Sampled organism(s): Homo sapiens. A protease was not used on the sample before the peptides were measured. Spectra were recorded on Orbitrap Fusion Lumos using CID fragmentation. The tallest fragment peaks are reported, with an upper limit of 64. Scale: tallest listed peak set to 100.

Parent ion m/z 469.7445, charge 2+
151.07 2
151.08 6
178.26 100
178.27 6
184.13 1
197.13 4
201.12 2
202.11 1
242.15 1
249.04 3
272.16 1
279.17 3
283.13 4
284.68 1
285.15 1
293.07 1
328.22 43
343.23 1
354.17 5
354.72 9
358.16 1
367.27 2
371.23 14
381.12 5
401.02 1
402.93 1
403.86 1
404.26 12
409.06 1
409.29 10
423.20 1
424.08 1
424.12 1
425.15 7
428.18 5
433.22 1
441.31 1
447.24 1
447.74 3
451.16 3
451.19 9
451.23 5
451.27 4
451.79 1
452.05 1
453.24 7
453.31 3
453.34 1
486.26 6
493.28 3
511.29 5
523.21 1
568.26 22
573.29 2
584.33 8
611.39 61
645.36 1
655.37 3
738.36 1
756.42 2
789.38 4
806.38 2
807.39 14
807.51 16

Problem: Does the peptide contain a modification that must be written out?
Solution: No, there is none to report.

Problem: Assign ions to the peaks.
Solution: b2 at 201.12, b3 at 272.16, y2 at 279.17, a4 at 343.23, b4 at 371.23, y4 at 453.24, b5 at 486.26, y5 at 568.26, b6 at 573.29, b8-H2O at 789.38, b8 at 807.39

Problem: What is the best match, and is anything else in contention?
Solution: {"SLAVDSSFL": "confident, 99%"}

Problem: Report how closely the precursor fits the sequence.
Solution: Calculated m/z 469.7451 implies an error of -1.3 ppm.

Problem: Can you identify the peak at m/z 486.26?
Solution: At m/z 486.26: b5, corresponding to the first 5 residues (SLAVD), charge 1+.

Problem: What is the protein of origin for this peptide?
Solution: Rho guanine nucleotide exchange factor 2 (ARHGEF2, Q92974), residues 218 to 226.

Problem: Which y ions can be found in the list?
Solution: y2, y4 and y5.